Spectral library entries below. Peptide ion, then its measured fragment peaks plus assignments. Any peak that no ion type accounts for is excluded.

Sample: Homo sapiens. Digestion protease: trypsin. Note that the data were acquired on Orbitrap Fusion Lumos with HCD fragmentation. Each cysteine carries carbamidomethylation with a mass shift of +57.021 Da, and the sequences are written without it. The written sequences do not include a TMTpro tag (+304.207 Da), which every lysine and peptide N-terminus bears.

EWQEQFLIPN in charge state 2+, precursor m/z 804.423
230.114, 100 y2; 1006.499, 40 b5 M+1; 1005.496, 32 b5; 748.396, 26 b3
434.258, 21 b1; 1152.564, 20 b6; 120.081, 20 imm. F; 877.438, 18 b4
620.337, 17 b2; 213.087, 15 y2-NH3; 1265.649, 9 b7; 240.098, 9 int. QE-H2O
258.109, 8 int. QE; 1124.569, 5 a6; 305.215, 5 intact tag; 343.198, 4 y3
978.504, 4 a5 M+1; 977.502, 4 a5
How sure: 99%